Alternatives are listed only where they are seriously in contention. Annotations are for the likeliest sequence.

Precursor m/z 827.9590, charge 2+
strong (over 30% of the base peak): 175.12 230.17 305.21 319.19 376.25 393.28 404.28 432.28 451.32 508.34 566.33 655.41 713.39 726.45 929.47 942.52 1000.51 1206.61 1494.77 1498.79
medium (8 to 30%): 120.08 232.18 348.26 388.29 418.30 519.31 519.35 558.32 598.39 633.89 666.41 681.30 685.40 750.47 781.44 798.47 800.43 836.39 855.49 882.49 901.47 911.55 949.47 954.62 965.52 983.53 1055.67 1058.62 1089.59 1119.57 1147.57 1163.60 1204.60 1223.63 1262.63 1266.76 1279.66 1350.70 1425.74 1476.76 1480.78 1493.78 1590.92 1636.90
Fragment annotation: 451.32 [y1]; 508.34 [y2]; 655.41 [y3]; 726.45 [y4]; 855.49 [y5]; 942.52 [y6]; 1089.59 [y7]; 1279.66 [y8]; 376.25 [b1]; 566.33 [b2]; 713.39 [b3]; 800.43 [b4]; 929.47 [b5]; 1000.51 [b6]; 1147.57 [b7]; 1204.60 [b8]; 1262.63 [y8-NH3]; 348.26 [a1]; 685.40 [a3]; 901.47 [a5]; 1119.57 [a7]; 120.08 [imm F]; 305.21 [cleaved tag]
Matches:
- [TMTpro]-AW[Trp->Kynurenin]FSEAFGK[TMTpro] | fairly confident
Modifications: a TMTpro tag on the N-terminus, oxidation to kynurenine on W2 and a TMTpro tag on K9 | Matched intensity: 46% | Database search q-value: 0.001 | Protein match: Apolipoprotein C-I (Apoc1, P34928) | Position in protein: 70-78 | Neutral mass: 1653.903 Da

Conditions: Derived from Mus musculus. Conditions of this sample: strain: C57BL/6J; genotype: wild type; mixed in run: ages 6, 15, 24 and 30 months. Proteins were proteolysed with trypsin. The measurements were made on Orbitrap Fusion Lumos.